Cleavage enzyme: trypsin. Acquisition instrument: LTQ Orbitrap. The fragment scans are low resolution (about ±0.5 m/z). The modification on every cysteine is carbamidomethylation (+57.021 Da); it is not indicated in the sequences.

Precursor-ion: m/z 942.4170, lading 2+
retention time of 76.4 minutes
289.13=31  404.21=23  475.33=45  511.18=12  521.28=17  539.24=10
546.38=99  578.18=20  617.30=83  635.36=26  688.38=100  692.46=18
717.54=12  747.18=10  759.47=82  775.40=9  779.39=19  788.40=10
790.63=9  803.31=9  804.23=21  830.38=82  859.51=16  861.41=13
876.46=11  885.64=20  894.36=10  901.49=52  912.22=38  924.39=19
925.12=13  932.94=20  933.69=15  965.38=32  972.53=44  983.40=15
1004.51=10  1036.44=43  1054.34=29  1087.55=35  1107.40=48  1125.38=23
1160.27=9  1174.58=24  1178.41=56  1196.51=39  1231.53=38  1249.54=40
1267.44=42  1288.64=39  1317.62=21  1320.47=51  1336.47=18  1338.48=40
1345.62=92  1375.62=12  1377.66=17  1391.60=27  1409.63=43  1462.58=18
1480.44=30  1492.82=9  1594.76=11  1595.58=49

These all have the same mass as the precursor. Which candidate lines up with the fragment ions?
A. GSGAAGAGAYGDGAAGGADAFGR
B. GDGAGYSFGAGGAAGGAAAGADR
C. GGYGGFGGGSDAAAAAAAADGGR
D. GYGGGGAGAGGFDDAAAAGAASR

Choice C, GGYGGFGGGSDAAAAAAAADGGR.

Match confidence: 0.99
Marked peaks:
289.13: y3
404.21: y4
475.33: y5
511.18: a6
521.28: b6-H2O
539.24: b6
546.38: y6
578.18: b7-H2O
617.30: y7
635.36: b8-H2O
688.38: y8
747.18: y18²⁺
759.47: y9
775.40: y19²⁺
779.39: b10-H2O
830.38: y10
876.46: y21-H2O²⁺
885.64: y21²⁺
894.36: b11-H2O
901.49: y11
912.22: b11
933.69: precursor-H2O²⁺
965.38: b12-H2O
972.53: y12
983.40: b12
1036.44: b13-H2O
1054.34: b13
1087.55: y13
1125.38: b14
1174.58: y14
1196.51: b15
1231.53: y15
1249.54: b16-H2O
1267.44: b16
1288.64: y16
1338.48: b17
1345.62: y17
1391.60: b18-H2O
1409.63: b18
1462.58: b19-H2O
1492.82: y18
1595.58: b20